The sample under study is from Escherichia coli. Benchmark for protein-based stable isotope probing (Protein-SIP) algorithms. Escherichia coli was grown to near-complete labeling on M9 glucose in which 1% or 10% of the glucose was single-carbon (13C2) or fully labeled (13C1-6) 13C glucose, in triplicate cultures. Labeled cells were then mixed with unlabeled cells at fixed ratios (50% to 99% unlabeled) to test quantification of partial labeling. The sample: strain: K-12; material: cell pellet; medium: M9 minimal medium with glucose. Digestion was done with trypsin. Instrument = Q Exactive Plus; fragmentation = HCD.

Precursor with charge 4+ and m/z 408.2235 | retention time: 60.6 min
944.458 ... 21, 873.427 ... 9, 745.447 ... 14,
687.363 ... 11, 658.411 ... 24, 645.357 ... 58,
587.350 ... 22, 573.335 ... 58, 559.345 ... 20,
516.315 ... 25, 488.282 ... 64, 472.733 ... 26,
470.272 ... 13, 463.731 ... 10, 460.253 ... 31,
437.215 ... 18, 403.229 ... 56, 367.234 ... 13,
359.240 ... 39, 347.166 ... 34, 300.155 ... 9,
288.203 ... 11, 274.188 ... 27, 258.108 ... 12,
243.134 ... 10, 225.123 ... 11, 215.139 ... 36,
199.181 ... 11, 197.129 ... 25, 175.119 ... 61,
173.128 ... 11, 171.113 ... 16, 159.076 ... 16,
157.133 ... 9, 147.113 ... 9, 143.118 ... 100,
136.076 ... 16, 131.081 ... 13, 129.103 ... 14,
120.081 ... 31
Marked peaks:
m/z 175.119: y1
m/z 288.203: y2
m/z 359.240: y3
m/z 488.282: y4
m/z 587.350: y5
m/z 687.363: b6
m/z 873.427: b8
m/z 437.215: b8²⁺
m/z 944.458: b9
m/z 472.733: b9²⁺
m/z 470.272: y4-H2O
m/z 463.731: b9-H2O²⁺
m/z 258.108: internal GEA
Matches:
1. EAHHIVGEAVVEAIR (99%)
Mods: none
Chemical formula: C71H116N22O22
Precursor error: +0.9 ppm
Matched intensity: 31%
Source protein: Argininosuccinate lyase (argH, Q8X730)
Location: 383-397
Stretches of unproven order: E1-V6, G7-E8
Looks chimeric with: ELGIEVR [z=2] - b2 243.134, y2 274.188, b3 300.155, y3 403.229, y4 516.315, y5 573.335